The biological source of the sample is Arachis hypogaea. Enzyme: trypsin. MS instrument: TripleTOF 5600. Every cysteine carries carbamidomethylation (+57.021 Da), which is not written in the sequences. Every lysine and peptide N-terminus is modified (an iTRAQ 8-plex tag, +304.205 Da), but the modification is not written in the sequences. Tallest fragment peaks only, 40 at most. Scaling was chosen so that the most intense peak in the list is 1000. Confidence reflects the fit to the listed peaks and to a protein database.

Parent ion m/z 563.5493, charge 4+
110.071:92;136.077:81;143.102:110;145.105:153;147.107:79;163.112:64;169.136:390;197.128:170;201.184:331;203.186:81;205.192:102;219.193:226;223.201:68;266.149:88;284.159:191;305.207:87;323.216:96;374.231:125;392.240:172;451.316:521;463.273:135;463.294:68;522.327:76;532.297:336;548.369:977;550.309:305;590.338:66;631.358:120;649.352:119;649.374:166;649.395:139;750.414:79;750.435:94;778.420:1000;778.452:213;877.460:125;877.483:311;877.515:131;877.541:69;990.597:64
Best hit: SASVEVIPVSAEDDPK (confident)
PTMs: only the fixed ones | Chemical formula: C84[13C]14H163N23[15N]2O34 | Error: -23.2 ppm | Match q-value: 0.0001 | Order not fixed by the main ion series: I7-D14
Labelled peaks:
110.071:92 [?];136.077:81 [?];143.102:110 [?];145.105:153 [?];147.107:79 [?];163.112:64 [?];169.136:390 [?];197.128:170 [int(PV)];201.184:331 [?];203.186:81 [?];205.192:102 [?];219.193:226 [?];223.201:68 [?];266.149:88 [int(PVS-H2O)];284.159:191 [int(PVS)];305.207:87 [cleaved tag];323.216:96 [?];374.231:125 [?];392.240:172 [b1];451.316:521 [y1];463.273:135 [b2];463.294:68 [?];522.327:76 [?];532.297:336 [b3-H2O];548.369:977 [y2];550.309:305 [b3];590.338:66 [?];631.358:120 [b4-H2O];649.352:119 [?];649.374:166 [b4];649.395:139 [?];750.414:79 [?];750.435:94 [?];778.420:1000 [b5];778.452:213 [?];877.460:125 [?];877.483:311 [b6];877.515:131 [?];877.541:69 [?];990.597:64 [?]